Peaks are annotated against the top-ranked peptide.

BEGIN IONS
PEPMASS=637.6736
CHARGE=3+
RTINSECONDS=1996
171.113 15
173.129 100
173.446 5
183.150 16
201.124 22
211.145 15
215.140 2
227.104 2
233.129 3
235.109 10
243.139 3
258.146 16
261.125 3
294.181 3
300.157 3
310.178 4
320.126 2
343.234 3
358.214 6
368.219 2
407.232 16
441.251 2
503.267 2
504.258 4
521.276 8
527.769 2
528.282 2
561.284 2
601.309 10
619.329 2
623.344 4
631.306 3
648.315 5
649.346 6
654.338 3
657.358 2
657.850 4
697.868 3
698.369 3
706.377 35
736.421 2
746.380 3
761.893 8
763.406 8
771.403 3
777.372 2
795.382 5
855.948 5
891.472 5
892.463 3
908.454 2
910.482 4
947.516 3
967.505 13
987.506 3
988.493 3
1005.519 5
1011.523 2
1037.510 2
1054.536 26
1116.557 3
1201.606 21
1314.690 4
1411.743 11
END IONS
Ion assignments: y2 310.178, y3 407.232, y4 521.276, y6 763.406, y7 910.482, y8 967.505, y9 1054.536, y9²⁺ 527.769, y10 1201.606, y10²⁺ 601.309, y11 1314.690, y11²⁺ 657.850, y12 1411.743, y12²⁺ 706.377, y15²⁺ 855.948, b2 201.124, b3 258.146, y4-H2O 503.267, y6-NH3 746.380, y9-NH3 1037.510, y12-NH3²⁺ 697.868, y13-H2O²⁺ 761.893, a2 173.129, int LG 171.113, int PL-CO 183.150, int PL 211.145, int EP 227.104, int PY-CO 233.129, int FS 235.109, int PY 261.125, int GLE 300.157, int PLF 358.214, int FNKN 504.258, y12-NH3²⁺ 13C 698.369
Likeliest peptide: SLGLEPLFSGFNKNPYK - near certain, 99%
Modified residues: none | Formula: C90H135N21O25 | Precursor mass error: +2.7 ppm | Bond coverage: 12 of 16 | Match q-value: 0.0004 | Protein: Ribonucleoside-diphosphate reductase subunit beta (nrdB, D5RET1) | Location: 294-310 | Taxon: Fusobacterium nucleatum | Neutral mass: 1909.999 Da

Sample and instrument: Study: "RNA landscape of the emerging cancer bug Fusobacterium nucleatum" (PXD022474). The material is from Fusobacterium nucleatum subsp. nucleatum ATCC 23726. The sample: strain: ATCC 23726. Digestion: trypsin. Run on Orbitrap Fusion, fragmented with HCD.